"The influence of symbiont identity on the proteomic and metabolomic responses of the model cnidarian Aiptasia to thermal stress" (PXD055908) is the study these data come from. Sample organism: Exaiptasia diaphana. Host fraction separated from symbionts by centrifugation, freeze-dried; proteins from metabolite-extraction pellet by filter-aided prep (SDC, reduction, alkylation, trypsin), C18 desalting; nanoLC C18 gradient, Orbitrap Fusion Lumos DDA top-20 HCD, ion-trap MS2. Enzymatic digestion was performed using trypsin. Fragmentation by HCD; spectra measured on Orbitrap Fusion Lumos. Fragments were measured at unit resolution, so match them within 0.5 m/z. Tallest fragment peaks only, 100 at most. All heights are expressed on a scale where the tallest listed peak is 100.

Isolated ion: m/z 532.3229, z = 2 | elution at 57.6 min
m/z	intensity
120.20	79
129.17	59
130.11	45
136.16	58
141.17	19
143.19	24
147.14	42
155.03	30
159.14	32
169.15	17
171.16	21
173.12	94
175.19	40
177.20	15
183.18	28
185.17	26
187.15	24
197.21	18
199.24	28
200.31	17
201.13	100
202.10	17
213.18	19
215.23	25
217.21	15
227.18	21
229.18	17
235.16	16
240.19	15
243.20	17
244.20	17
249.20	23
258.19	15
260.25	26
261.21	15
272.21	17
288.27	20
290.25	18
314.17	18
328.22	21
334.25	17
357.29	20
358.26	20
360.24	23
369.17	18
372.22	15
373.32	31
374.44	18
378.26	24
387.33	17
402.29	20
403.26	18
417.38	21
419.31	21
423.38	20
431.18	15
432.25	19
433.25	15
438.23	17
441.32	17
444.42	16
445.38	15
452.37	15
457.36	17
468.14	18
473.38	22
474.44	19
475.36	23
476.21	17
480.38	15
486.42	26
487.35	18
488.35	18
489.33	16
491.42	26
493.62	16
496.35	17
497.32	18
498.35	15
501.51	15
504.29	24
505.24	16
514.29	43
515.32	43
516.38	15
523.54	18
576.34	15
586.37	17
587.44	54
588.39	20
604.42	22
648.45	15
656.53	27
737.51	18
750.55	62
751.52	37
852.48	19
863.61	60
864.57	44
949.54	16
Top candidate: AELYTILLK
Confidence: confident, 99%
Modified residues: none
Monoisotopic mass: 1062.6325 Da
Matched intensity: 30%
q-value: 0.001
Matched peaks:
m/z 147.14: y1 +K
m/z 260.25: y2 +L
m/z 373.32: y3 +L
m/z 486.42: y4 +I
m/z 587.44: y5 +T
m/z 750.55: y6 +Y
m/z 863.61: y7 +L
m/z 201.13: b2 +AE
m/z 314.17: b3 +L
m/z 129.17: y1-H2O
m/z 243.20: y2-NH3
m/z 183.18: b2-H2O
m/z 173.12: a2
m/z 523.54: prec-H2O^2
m/z 136.16: immonium Y
m/z 588.39: y5 13C
m/z 751.52: y6 13C